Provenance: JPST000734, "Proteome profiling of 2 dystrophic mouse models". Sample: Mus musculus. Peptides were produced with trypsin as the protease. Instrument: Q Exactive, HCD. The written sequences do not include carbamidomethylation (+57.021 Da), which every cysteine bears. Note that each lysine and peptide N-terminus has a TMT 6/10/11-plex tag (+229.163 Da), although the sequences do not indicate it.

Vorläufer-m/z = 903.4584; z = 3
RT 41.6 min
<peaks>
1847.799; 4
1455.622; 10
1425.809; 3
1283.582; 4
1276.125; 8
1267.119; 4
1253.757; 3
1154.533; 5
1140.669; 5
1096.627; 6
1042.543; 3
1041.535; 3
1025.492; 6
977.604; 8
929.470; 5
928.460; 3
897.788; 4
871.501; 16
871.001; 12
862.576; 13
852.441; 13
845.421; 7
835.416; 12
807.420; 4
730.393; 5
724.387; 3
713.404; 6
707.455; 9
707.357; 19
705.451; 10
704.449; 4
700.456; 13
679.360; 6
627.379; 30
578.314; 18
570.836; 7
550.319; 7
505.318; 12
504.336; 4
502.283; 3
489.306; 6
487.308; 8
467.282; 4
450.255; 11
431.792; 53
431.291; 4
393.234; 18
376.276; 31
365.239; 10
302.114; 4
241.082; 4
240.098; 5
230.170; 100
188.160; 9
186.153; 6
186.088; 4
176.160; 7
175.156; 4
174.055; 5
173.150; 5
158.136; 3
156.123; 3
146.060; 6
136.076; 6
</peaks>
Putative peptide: YGQEQW[Trp->Kynurenin]EEGDLYDKEK
Reliability: 90%
Other candidates: none close
Modifications: oxidation to kynurenine on W6
Matched intensity: 68%
Bonds covered: 14 of 15
Organism: Mus musculus
Neutral mass: 2707.353 Da
Order taken from the database: G9-D10
Assigned peaks: 136.076 is immonium Y, 186.088 is int(GQ), 230.170 is tag ion, 365.239 is a1, 376.276 is y1, 393.234 is b1, 431.792 is y3++, 450.255 is b2, 487.308 is y2-H2O, 489.306 is y4++, 505.318 is y2, 550.319 is a3, 570.836 is y5++, 578.314 is b3, 627.379 is y6++, 679.360 is a4, 707.357 is b4, 713.404 is y8++, 807.420 is a5, 835.416 is b5, 862.576 is y3, 897.788 is precursor-NH3+++, 977.604 is y4, 1025.492 is b6, 1140.669 is y5, 1154.533 is b7, 1253.757 is y6, 1283.582 is b8, 1425.809 is y8, 1455.622 is b10